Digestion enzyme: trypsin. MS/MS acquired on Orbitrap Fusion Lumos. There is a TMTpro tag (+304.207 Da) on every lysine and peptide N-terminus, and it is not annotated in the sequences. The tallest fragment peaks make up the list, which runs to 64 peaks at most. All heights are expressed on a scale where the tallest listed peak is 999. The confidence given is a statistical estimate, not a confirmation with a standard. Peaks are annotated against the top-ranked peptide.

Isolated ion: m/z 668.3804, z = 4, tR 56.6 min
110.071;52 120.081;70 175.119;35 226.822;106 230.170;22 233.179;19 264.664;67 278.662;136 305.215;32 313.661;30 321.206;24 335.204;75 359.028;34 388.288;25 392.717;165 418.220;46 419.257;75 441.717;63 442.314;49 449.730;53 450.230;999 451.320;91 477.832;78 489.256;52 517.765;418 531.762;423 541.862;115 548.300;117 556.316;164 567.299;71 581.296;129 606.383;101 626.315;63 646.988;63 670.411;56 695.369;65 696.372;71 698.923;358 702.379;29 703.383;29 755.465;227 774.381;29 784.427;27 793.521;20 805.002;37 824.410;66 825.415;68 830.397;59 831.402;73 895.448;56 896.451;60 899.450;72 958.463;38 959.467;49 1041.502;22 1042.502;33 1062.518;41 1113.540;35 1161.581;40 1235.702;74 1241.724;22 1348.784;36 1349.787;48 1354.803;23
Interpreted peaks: 451.32 y1+, 442.31 y2++, 477.83 y3++, 541.86 y4++, 606.38 y5++, 670.41 y6++, 698.92 y7++, 755.47 y8++, 805.00 y9++, 419.26 b1+, 556.32 b2+, 278.66 b2++, 335.20 b3++, 784.43 b4+, 392.72 b4++, 899.45 b5+, 450.23 b5++, 1062.52 b6+, 531.76 b6++, 1161.58 b7+, 581.30 b7++, 441.72 b5-NH3++, 110.07 imm. H, 305.22 cleaved tag
Best candidate: NHLDDYVIGQEQAKK
Posterior probability: 99%
PTMs: only the fixed ones
Formula: C100[13C]21H195N25[15N]6O35
Monoisotopic mass: 2669.4959 Da
Explained intensity: 61%
Likely interfering peptide: ENFEAM(ox)QGFHAGWR, charge 3, m/z 667.32; its peaks: 175.12 y1+, 418.22 y3+, 489.26 y4+, 548.30 b2+, 626.32 y5+, 695.37 b3+, 824.41 b4+, 895.45 b5+, 958.46 y8+